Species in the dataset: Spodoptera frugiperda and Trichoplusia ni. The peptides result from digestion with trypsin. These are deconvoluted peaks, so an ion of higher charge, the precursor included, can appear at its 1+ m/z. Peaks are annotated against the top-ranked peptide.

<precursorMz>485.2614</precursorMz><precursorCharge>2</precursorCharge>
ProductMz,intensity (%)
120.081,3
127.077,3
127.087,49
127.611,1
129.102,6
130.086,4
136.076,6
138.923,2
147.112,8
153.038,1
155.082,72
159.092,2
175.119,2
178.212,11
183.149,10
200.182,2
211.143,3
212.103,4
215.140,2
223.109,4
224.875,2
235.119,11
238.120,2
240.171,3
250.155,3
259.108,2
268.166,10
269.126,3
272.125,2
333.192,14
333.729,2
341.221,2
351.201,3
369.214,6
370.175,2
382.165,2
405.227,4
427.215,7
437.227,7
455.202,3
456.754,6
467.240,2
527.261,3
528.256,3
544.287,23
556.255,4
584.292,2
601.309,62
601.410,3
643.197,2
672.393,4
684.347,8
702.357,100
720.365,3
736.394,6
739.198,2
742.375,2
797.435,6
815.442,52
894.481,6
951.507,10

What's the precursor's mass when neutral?
968.508 Da [(m/z − 1.00728) × 2].

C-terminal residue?
That is lysine (K).

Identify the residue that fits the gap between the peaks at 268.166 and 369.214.
The separation is 101.048, consistent with threonine (T) at residue mass 101.048.

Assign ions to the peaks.
mz,ion
147.11,y1 +K
333.19,y2 +W
544.29,y4 +PN
601.31,y5 +G
702.36,y6 +T
815.44,y7 +L
456.75,y8++ +P
155.08,b2 +GP
268.17,b3 +L
369.21,b4 +T
129.10,y1-H2O
130.09,y1-NH3
527.26,y4-NH3
684.35,y6-H2O
797.44,y7-H2O
894.48,y8-H2O
250.16,b3-H2O
351.20,b4-H2O
127.09,a2
240.17,a3
341.22,a4
183.15,int. PL-CO
211.14,int. PL
212.10,int. PN
215.14,int. LT
269.13,int. GPN
370.18,int. TGPN
455.20,int. GPNW
159.09,W immonium

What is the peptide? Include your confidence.
GPLTGPNWK
Confidence: 99%
Other possibilities: none

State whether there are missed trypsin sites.
Missed cleavages: none.

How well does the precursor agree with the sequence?
That is an error of +0.3 ppm, since the calculated m/z is 485.2613.